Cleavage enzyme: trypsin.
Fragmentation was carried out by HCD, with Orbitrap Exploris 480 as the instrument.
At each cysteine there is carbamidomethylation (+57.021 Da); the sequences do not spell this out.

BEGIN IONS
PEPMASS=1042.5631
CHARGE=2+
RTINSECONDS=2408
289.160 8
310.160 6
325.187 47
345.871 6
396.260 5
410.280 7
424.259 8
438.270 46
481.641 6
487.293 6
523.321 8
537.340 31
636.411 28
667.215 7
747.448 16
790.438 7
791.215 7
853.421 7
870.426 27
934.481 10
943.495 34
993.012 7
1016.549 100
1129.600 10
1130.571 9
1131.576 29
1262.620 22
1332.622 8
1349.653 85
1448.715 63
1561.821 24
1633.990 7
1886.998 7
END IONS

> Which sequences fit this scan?
VVPNLLVSMDPGDLFVVRN (0.99)

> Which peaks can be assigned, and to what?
[(289.160, "y2"), (325.187, "int(PNL)"), (438.270, "int(PNLL)"), (487.293, "y4"), (523.321, "b5"), (537.340, "int(PNLLV)"), (636.411, "b6"), (747.448, "y6"), (934.481, "y17-H2O(2+)"), (943.495, "y17(2+)"), (993.012, "y18(2+)"), (1016.549, "y9"), (1131.576, "y10"), (1262.620, "y11"), (1332.622, "y12-NH3"), (1349.653, "y12"), (1448.715, "y13"), (1561.821, "y14")]

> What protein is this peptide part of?
carbonic anhydrase (cynT, Q1D328), residues 44 to 62.

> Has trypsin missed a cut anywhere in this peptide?
1 (after R18).

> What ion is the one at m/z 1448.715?
Identity of m/z 1448.715: y13 - the last 13 residues (VSMDPGDLFVVRN), charge 1+.